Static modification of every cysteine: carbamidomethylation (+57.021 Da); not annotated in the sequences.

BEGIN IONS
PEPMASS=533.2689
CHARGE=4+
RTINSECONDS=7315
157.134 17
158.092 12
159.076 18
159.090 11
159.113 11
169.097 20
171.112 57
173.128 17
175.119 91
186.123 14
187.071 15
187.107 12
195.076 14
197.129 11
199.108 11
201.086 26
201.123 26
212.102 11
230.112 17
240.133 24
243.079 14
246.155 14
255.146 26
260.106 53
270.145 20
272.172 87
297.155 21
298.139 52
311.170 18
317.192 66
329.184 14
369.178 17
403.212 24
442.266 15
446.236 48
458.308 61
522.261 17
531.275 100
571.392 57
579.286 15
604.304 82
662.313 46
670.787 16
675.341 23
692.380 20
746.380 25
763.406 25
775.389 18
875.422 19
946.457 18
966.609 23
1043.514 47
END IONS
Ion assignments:
158.092  y1-NH3
171.112  b2
175.119  y1
212.102  internal AAS-H2O
230.112  internal AAS
240.133  b3-H2O
246.155  y2
297.155  internal QPA
298.139  internal PAE
311.170  b4-H2O
317.192  y3
329.184  b4
369.178  internal PAEA
442.266  b5
446.236  y4
522.261  y11²⁺
604.304  y6
675.341  y7
746.380  y8
875.422  y9
946.457  y10
1043.514  y11
Sequence: GLSALMADVTQPAEAAASEAAR (very strong)
Mods: none
Elemental formula: C88H148N26O33S
Calculated mass: 2129.0423 Da
Precursor mass error: +2.0 ppm
Matched intensity: 46%
Protein: Chromosome partitioning protein parB (parB, Q5LWG0)
Species: Ruegeria pomeroyi
Neutral mass: 2129.046 Da
Residues whose order the peaks leave open: G1-L2, S3-A4, M6-Q11, A17-S18

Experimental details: Organisms in this study: Alteromonas macleodii and Ruegeria pomeroyi DSS-3. Recorded for this sample: strain: DSS-3; material: cells; medium: acetate. Digestion: trypsin. Which instrument? Orbitrap Fusion.